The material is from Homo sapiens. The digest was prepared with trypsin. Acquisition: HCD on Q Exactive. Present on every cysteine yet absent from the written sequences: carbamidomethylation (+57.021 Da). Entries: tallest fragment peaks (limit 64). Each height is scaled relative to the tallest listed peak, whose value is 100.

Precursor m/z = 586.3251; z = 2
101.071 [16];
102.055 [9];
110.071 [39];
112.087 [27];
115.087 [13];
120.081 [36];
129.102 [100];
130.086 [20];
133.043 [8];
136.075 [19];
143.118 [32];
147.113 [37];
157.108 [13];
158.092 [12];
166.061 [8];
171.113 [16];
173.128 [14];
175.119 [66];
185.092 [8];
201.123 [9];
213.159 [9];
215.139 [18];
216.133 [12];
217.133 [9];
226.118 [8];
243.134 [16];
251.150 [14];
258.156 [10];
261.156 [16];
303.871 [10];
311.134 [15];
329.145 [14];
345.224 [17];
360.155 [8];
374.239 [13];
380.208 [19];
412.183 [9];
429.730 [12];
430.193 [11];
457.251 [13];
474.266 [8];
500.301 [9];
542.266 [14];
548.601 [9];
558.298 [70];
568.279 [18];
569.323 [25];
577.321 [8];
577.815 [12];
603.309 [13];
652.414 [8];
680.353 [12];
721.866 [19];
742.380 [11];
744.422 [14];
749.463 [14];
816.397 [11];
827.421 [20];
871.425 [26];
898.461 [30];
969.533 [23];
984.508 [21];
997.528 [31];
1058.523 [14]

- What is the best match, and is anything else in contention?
  GLLEREEAVR
Conf.: 0.99

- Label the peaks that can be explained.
  Imm-E = 102.055 | Imm-R-NH3 = 112.087 | a2 = 143.118 | y1-H2O = 157.108 | y1-NH3 = 158.092 | b2 = 171.113 | y1 = 175.119 | y3 = 345.224 | y6 2+ = 380.208 | y4 = 474.266 | parent-H2O 2+ = 577.321 | parent-NH3 2+ = 577.815 | y5 = 603.309 | y6-NH3 = 742.380 | b7 = 827.421 | y7-NH3 = 871.425 | b8 = 898.461 | a9 = 969.533 | y8-NH3 = 984.508 | b9 = 997.528